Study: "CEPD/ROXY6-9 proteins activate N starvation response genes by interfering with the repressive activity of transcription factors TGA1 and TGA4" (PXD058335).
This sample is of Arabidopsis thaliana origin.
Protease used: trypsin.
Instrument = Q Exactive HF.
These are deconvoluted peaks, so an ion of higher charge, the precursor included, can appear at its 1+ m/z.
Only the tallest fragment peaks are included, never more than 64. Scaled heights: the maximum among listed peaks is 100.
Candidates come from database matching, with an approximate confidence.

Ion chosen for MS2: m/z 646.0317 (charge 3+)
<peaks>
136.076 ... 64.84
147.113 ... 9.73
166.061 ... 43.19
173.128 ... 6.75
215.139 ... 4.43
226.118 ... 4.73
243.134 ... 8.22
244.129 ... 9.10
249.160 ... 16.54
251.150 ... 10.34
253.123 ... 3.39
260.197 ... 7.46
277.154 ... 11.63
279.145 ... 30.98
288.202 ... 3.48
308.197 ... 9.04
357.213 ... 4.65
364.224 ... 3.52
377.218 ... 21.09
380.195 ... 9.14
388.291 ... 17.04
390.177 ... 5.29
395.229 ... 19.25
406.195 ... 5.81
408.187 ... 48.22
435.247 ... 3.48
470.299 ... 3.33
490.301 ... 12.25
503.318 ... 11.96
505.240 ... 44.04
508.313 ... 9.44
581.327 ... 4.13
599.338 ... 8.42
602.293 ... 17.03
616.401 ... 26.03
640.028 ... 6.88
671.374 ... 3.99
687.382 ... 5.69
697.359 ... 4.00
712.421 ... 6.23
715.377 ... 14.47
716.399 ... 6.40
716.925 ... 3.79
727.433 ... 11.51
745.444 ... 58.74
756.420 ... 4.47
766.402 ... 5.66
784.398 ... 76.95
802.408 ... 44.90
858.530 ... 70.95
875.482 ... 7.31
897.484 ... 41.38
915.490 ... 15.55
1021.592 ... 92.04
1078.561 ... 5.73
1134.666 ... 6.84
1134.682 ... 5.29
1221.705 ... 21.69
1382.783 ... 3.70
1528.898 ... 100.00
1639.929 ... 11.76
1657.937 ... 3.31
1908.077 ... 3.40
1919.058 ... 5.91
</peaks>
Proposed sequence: [Formyl]-HLEPPLSIYLELDKLK 0.90
Formula: C91H146N20O26
Calculated mass: 1935.0717 Da
Bond coverage: 15 of 15
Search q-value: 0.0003
Precursor neutral mass: 1935.073 Da
Order not fixed by the main ion series: none
Peaks accounted for:
m/z 147.113: y1 +K
m/z 260.197: y2 +L
m/z 388.291: y3 +K
m/z 503.318: y4 +D
m/z 616.401: y5 +L
m/z 745.444: y6 +E
m/z 858.530: y7 +L
m/z 1021.592: y8 +Y
m/z 1134.682: y9 +I
m/z 1221.705: y10 +S
m/z 1528.898: y13 +PPL
m/z 1657.937: y14 +E
m/z 166.061: b1 +[Formyl]-H
m/z 279.145: b2 +L
m/z 408.187: b3 +E
m/z 505.240: b4 +P
m/z 253.123: b4++
m/z 602.293: b5 +P
m/z 715.377: b6 +L
m/z 802.408: b7 +S
m/z 915.490: b8 +I
m/z 1078.561: b9 +Y
m/z 727.433: y6-H2O
m/z 364.224: y6-H2O++
m/z 1639.929: y14-H2O
m/z 390.177: b3-H2O
m/z 697.359: b6-H2O
m/z 784.398: b7-H2O
m/z 897.484: b8-H2O
m/z 251.150: a2
m/z 380.195: a3
m/z 687.382: a6
m/z 640.028: precursor-H2O+++
m/z 215.139: int(LE-CO)
m/z 243.134: int(LE)
m/z 244.129: int(DK)
m/z 249.160: int(IY-CO)
m/z 277.154: int(IY)
m/z 308.197: int(PPL)
m/z 357.213: int(LDK)
m/z 395.229: int(PPLS)
m/z 406.195: int(YLE)
m/z 470.299: int(LDKL)
m/z 508.313: int(PPLSI)
m/z 671.374: int(PPLSIY)
m/z 136.076: immonium Y